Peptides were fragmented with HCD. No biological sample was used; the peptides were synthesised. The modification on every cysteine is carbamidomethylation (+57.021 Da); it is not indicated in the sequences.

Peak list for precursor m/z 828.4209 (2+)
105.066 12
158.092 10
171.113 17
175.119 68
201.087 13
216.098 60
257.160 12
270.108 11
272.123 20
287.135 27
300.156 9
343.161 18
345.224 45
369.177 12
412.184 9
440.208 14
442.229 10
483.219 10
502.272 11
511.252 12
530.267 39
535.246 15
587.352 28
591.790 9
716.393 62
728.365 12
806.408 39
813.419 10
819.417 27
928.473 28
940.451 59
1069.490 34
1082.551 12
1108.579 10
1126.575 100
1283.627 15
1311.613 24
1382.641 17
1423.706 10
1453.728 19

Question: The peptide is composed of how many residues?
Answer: The peptide is 15 residues long.

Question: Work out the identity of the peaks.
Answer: {"158.09": "y1-NH3", "171.11": "internal AV", "175.12": "y1", "201.09": "internal EA", "216.10": "b2", "257.16": "y2-NH3", "270.11": "b3-NH3", "287.14": "b3", "300.16": "internal EAV", "345.22": "y3", "502.27": "a5", "530.27": "b5", "535.25": "b10^2+", "587.35": "y5", "591.79": "b11^2+", "716.39": "y6", "728.37": "b7", "819.42": "p-H2O^2+", "928.47": "y8", "940.45": "b9", "1069.49": "b10", "1126.58": "y10", "1283.63": "a12", "1311.61": "b12", "1382.64": "b13", "1423.71": "y13-NH3"}

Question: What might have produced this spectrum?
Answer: SQASRPTPDELEAVR
Probability correct: 0.99

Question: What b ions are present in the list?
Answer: b2, b3, b5, b7, b9, b10, b11, b12 and b13.